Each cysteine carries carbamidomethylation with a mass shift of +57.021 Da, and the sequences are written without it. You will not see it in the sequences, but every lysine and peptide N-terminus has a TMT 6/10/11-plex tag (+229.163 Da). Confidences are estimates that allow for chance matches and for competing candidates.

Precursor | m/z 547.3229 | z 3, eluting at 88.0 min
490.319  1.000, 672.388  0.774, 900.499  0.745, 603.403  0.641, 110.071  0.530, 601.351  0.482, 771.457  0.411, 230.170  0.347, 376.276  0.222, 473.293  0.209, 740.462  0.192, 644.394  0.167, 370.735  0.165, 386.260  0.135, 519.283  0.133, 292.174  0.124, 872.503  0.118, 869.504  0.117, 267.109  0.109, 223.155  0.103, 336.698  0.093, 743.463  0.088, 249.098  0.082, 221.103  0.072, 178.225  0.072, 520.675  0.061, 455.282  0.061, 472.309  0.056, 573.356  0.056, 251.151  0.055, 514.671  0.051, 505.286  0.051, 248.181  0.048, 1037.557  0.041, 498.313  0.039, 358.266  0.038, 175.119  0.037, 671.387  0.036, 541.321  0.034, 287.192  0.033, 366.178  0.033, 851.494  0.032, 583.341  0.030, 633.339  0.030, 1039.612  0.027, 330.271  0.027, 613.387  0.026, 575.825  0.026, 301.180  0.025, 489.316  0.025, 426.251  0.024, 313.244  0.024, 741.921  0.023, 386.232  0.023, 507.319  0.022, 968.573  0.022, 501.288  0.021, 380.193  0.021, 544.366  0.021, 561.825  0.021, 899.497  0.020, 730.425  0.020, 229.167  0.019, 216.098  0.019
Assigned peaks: 376.276 -> y1; 490.319 -> y2; 603.403 -> y3; 740.462 -> y4; 370.735 -> y4++; 869.504 -> y5; 968.573 -> y6; 1039.612 -> y7; 287.192 -> b1; 386.260 -> b2; 473.293 -> b3; 601.351 -> b4; 672.388 -> b5; 771.457 -> b6; 900.499 -> b7; 1037.557 -> b8; 519.283 -> b8++; 575.825 -> b9++; 472.309 -> y2-H2O; 851.494 -> y5-H2O; 426.251 -> y5-H2O++; 455.282 -> b3-H2O; 583.341 -> b4-H2O; 358.266 -> a2; 573.356 -> a4; 644.394 -> a5; 743.463 -> a6; 872.503 -> a7; 541.321 -> prec-H2O+++; 216.098 -> int(SQ); 223.155 -> int(HI-CO); 249.098 -> int(EH-H2O); 251.151 -> int(HI); 267.109 -> int(EH); 366.178 -> int(VEH); 380.193 -> int(EHI); 110.071 -> immonium H; 230.170 -> tag ion
Likeliest peptide: GVSQAVEHINK
Certainty: firm
Competing matches: none
Mods: only the fixed ones | Theoretical neutral mass: 1638.9459 Da | Share of listed intensity explained: 88% | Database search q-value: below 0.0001

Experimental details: Species sampled: Mus musculus. Conditions of this sample: strain: mouse embryonic fibroblasts; material: cells; medium: 25 mM glucose medium; extract: Fe-NTA phosphopeptide enrichment; mixed genotypes: IRE1 knockout and IRE1 knockout with IRE1-HA re-expression. The sample was digested using trypsin. Spectra from Orbitrap Fusion Lumos, fragmentation method HCD.